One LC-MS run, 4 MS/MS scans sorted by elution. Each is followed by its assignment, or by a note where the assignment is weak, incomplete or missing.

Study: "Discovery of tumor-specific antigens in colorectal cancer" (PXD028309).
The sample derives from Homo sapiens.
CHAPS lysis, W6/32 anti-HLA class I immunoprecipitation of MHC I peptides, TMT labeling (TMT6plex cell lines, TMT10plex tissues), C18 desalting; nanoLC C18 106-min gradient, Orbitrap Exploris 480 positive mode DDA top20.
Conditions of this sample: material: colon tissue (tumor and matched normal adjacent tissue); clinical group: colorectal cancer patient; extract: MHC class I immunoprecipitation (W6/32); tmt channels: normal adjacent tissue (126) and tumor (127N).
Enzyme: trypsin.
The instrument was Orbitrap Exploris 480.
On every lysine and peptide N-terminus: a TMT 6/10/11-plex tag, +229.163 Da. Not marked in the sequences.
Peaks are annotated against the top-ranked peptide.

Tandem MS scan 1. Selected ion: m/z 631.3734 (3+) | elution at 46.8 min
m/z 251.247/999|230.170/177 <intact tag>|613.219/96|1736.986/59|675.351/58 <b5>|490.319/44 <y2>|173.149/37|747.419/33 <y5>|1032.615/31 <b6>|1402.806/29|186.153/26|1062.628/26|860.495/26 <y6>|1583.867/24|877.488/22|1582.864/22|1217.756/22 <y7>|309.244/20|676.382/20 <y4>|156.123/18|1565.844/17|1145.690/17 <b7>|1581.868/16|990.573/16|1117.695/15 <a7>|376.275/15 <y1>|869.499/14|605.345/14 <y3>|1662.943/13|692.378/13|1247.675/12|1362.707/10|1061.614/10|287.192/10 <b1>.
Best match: GTTADKIAADNK
Probability: 99%

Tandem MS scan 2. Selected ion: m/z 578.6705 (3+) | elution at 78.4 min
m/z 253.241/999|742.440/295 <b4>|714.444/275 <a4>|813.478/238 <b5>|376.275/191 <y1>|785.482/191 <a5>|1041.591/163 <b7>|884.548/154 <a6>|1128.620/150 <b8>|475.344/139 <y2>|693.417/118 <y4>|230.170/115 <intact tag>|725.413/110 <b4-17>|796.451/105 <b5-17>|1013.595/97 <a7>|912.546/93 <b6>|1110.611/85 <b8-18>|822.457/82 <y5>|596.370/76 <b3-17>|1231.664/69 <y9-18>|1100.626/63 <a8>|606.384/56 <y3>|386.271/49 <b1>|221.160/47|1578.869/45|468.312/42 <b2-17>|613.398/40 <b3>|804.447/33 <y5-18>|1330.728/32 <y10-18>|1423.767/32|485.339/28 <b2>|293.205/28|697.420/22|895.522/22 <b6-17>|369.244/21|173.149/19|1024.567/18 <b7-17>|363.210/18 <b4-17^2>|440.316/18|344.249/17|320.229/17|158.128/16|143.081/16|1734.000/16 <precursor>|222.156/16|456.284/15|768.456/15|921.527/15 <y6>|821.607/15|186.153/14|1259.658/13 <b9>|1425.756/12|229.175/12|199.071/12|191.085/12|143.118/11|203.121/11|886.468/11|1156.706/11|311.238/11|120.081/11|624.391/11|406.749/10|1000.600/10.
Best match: RVQEAVESMVK
Probability: 99%

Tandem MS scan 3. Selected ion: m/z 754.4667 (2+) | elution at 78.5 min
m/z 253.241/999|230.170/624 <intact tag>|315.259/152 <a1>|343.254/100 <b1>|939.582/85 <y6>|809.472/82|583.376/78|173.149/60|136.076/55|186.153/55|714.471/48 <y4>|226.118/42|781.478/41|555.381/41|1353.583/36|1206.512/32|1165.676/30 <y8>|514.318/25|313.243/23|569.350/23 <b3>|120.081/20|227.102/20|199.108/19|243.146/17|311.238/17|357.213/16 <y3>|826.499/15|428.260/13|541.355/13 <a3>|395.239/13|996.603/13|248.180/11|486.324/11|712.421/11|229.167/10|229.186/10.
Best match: IPEPQKPQL
Probability: 60%

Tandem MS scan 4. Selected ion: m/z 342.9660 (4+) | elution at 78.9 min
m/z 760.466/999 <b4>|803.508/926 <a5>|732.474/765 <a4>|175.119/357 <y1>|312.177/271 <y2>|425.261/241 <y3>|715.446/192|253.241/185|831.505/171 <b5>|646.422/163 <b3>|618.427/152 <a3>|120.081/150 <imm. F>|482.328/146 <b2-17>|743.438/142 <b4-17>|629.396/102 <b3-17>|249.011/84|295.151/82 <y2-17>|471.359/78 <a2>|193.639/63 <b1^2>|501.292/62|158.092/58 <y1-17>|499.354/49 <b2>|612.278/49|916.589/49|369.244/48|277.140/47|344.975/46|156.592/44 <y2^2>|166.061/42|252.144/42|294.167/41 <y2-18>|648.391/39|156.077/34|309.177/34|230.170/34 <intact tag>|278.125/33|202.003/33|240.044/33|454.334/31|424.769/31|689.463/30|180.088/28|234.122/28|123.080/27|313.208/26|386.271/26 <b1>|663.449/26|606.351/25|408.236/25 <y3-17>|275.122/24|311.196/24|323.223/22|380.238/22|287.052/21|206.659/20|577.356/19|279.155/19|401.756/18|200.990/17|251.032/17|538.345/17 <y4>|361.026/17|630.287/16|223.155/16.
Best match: RLFNAIIHR
Probability: 99%